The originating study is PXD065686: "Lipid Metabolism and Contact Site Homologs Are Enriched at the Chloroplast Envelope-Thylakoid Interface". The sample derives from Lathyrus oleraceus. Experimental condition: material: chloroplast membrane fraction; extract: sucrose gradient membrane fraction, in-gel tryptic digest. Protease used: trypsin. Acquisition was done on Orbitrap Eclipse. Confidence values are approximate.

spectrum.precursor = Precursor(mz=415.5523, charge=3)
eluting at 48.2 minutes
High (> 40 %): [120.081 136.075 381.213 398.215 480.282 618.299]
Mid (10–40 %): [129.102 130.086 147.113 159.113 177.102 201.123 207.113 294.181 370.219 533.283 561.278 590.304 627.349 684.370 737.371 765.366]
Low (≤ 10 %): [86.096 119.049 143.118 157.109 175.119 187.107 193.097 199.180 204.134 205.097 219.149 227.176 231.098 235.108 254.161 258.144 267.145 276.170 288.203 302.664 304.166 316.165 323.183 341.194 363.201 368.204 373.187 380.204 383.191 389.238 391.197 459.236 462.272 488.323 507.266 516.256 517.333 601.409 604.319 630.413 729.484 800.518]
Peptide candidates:
1) RPSGYGFVSFK [0.99]
Modifications: none
Monoisotopic mass: 1243.6350 Da
Share of listed intensity explained: 84%
Protein match: RRM domain-containing protein (KIW84_051668, A0A9D4WMP7)
Species: Pisum sativum
Neutral mass: 1243.635 Da
Order taken from the database: R1-P2
Fragment ions: 120.08 is immonium F, 129.10 is y_1-H2O, 130.09 is y_1-NH3, 136.08 is immonium Y, 147.11 is y_1, 159.11 is int. VS-CO, 177.10 is int. GF-CO, 187.11 is int. VS, 205.10 is int. GF, 207.11 is int. SF-CO, 235.11 is int. SF, 254.16 is b_2, 276.17 is y_2-H2O, 294.18 is y_2, 304.17 is int. GFV, 323.18 is b_3-H2O, 341.19 is b_3, 363.20 is y_3-H2O, 370.22 is a_4, 380.20 is b_4-H2O, 381.21 is y_3, 383.19 is b_7²⁺, 391.20 is int. GFVS, 398.22 is b_4, 462.27 is y_4-H2O, 480.28 is y_4, 533.28 is a_5, 561.28 is b_5, 590.30 is a_6, 618.30 is b_6, 627.35 is y_5, 684.37 is y_6, 737.37 is a_7, 765.37 is b_7